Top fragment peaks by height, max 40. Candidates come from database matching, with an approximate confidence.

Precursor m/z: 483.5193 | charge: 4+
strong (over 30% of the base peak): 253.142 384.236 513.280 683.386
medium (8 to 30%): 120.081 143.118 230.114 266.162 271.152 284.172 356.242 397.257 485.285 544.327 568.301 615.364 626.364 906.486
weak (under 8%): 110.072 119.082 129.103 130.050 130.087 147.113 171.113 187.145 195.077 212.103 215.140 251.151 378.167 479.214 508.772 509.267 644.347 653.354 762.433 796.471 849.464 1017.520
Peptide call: RNLELGLTQGSFAFIHK
Chance of being right: 99%
Modifications: none | Matched intensity: 95% | From protein: Protein Z-dependent protease inhibitor (SERPINA10, Q9UK55) | Location: 154-170 | Protein's organism: Homo sapiens
Ions assigned:
- 147.11: y1+ +K
- 284.17: y2+ +H
- 397.26: y3+ +I
- 544.33: y4+ +F
- 615.36: y5+ +A
- 762.43: y6+ +F
- 849.46: y7+ +S
- 906.49: y8+ +G
- 568.30: y10++ +TQ
- 653.35: y12++ +GL
- 271.15: b2+ +RN
- 384.24: b3+ +L
- 513.28: b4+ +E
- 626.36: b5+ +L
- 683.39: b6+ +G
- 796.47: b7+ +L
- 129.10: y1-H2O+
- 130.09: y1-NH3+
- 266.16: y2-H2O+
- 1017.52: y9-NH3+
- 508.77: y9-H2O++
- 509.27: y9-NH3++
- 644.35: y12-H2O++
- 253.14: b2-H2O+
- 356.24: a3+
- 485.29: a4+
- 143.12: int(LG-CO)
- 171.11: int(LG)
- 187.15: int(LT-CO)
- 212.10: int(TQ-H2O)
- 215.14: int(LT)
- 230.11: int(TQ)
- 251.15: int(IH)
- 110.07: imm. H
- 120.08: imm. F

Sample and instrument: Derived from Homo sapiens. Fragment ions were generated by HCD.